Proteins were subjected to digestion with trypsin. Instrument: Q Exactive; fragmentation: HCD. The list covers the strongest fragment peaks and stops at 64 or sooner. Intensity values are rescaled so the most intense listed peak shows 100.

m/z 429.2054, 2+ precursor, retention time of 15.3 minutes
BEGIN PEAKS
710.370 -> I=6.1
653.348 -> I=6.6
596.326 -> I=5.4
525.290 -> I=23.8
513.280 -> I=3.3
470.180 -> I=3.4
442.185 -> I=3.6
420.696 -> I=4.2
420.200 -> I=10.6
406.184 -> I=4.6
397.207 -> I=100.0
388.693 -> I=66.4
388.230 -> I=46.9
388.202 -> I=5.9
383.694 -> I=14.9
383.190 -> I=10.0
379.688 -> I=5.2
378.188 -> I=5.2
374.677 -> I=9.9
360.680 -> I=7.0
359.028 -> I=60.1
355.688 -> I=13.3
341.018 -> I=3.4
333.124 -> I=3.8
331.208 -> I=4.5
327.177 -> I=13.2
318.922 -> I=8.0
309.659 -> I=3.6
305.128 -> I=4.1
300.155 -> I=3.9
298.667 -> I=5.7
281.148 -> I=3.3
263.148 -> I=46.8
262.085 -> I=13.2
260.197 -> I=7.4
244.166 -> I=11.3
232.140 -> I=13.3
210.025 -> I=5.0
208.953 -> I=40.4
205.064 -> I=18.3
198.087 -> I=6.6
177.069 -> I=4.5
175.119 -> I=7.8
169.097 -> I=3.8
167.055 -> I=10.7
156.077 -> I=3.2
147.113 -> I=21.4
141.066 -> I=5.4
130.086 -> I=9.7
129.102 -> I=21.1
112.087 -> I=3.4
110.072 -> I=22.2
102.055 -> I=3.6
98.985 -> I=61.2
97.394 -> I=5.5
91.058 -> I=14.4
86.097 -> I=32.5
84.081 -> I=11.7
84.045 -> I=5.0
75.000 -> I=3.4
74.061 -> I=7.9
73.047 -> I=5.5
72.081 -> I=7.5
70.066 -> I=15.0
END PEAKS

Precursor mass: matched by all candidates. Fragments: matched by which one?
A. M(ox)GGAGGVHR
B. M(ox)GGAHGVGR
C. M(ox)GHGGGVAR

Option B.

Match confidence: firm, 99%
Ions assigned: immonium V (72.081); immonium H (110.072); immonium R-NH3 (112.087); b2-CH4SO+ (141.066); y1+ (175.119); a2+ (177.069); b3-CH4SO+ (198.087); b2+ (205.064); y2+ (232.140); b3+ (262.085); y5++ (263.148); y6++ (298.667); a4+ (305.128); y7++ (327.177); y3+ (331.208); b4+ (333.124); y8++ (355.688); y4+ (388.230); parent-CH4SO++ (397.207); b5-CH4SO+ (406.184); parent-H2O++ (420.200); parent-NH3++ (420.696); a5+ (442.185); b5+ (470.180); y5+ (525.290); y6+ (596.326); y7+ (653.348); y8+ (710.370)